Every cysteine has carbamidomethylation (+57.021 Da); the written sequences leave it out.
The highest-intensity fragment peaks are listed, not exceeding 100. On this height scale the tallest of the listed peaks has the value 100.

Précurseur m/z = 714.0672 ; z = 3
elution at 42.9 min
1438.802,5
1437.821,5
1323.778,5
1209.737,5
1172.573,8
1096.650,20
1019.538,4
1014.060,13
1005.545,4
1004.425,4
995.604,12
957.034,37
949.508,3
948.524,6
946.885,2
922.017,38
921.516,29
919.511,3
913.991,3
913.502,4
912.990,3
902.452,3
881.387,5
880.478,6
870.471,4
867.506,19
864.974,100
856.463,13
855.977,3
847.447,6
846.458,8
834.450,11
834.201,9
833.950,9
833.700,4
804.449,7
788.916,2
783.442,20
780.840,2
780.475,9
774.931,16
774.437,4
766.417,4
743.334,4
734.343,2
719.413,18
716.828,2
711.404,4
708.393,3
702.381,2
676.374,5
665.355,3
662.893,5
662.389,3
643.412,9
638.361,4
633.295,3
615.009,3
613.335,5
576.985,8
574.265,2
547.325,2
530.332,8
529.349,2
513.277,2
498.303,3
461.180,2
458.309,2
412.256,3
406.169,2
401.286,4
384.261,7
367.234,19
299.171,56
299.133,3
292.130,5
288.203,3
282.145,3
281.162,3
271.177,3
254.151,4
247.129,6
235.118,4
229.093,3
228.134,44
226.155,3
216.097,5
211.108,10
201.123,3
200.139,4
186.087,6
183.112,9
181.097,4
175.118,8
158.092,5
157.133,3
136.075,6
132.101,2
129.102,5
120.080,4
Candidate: LNAIYQNNLTKSHIEIIR
Reliability: 0.99
Modifications: none
Precursor error: -0.1 ppm
Matched intensity: 71%
Organism: Homo sapiens
Residues whose order the peaks leave open: none
Peak assignments: 175.118 -> y1; 288.203 -> y2; 401.286 -> y3; 530.332 -> y4; 643.412 -> y5; 780.475 -> y6; 867.506 -> y7; 995.604 -> y8; 498.303 -> y8 2+; 1096.650 -> y9; 1209.737 -> y10; 1323.778 -> y11; 662.389 -> y11 2+; 1437.821 -> y12; 719.413 -> y12 2+; 783.442 -> y13 2+; 864.974 -> y14 2+; 921.516 -> y15 2+; 957.034 -> y16 2+; 638.361 -> y16 3+; 1014.060 -> y17 2+; 676.374 -> y17 3+; 228.134 -> b2; 299.171 -> b3; 412.256 -> b4; 158.092 -> y1-NH3; 384.261 -> y3-NH3; 774.437 -> y13-H2O 2+; 774.931 -> y13-NH3 2+; 855.977 -> y14-H2O 2+; 856.463 -> y14-NH3 2+; 948.524 -> y16-NH3 2+; 1005.545 -> y17-NH3 2+; 211.108 -> b2-NH3; 281.162 -> b3-H2O; 282.145 -> b3-NH3; 200.139 -> a2; 271.177 -> a3; 708.393 -> prec-NH3 3+; 186.087 -> int. NA; 229.093 -> int. NN; 292.130 -> int. YQ; 136.075 -> immonium Y; 662.893 -> y11 2+ M+1; 922.017 -> y15 2+ M+1

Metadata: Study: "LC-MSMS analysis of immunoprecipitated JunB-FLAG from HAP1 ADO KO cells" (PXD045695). The material is from Homo sapiens. The sample: strain: HAP1; material: cells; genotype: ADO knockout, transfected with JUNB-FLAG plasmid; health: chronic myelogenous leukemia derived cell line; treatment: non-targeting control siRNA; dose: 25 nM siRNA; medium: IMDM; extract: JUNB-FLAG immunoprecipitation (Flag-Trap), Arg-C digest. Run on Orbitrap Eclipse, fragmented with HCD.